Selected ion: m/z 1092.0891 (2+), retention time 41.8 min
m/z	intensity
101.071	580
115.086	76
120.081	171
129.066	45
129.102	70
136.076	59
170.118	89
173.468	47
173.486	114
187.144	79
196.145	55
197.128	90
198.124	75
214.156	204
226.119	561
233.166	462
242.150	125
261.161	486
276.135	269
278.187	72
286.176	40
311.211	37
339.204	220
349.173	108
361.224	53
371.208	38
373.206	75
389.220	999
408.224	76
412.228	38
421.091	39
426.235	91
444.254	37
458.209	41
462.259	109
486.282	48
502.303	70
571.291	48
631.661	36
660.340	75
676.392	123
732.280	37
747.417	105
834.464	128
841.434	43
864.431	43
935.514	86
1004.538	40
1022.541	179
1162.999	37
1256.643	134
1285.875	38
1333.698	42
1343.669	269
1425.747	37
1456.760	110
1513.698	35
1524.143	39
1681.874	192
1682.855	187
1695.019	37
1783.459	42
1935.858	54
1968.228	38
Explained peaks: y3 at 349.17 | y4 at 462.26 | y5 at 676.39 | y6 at 747.42 | y7 at 834.46 | y8 at 935.51 | y9 at 1022.54 | y11 at 1256.64 | y12 at 1343.67 | y13 at 1456.76 | y15 at 1681.87 | y15^2 at 841.43 | b2 at 261.16 | b3 at 389.22 | b4 at 502.30 | y1-H2O at 129.10 | y9-H2O at 1004.54 | b3-H2O at 371.21 | a2 at 233.17 | a3 at 361.22 | internal PQ-CO at 198.12 | internal QI-CO at 214.16 | internal PQ at 226.12 | internal QI at 242.15 | internal FQ at 276.14 | internal AK[hydroxyisobutyryl] at 286.18 | internal QIP at 339.20 | internal PQIS at 426.24 | internal PQISYA at 660.34 | Imm-Q at 101.07 | Imm-F at 120.08 | Imm-Y at 136.08
Top candidate: LFQIPQISYASTSAK[hydroxyisobutyryl]LSDK, strong
Mods: hydroxyisobutyrylation on K15 | Molecular formula: C99H159N23O32 | Theoretical neutral mass: 2182.1521 Da | Residues the ladder does not order: L1-F2, P5-Q6, Y9-A10, S17-K19

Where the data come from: The sample derives from Mus musculus. The protease used was trypsin. Spectra were acquired by HCD fragmentation; the instrument was Q Exactive Plus.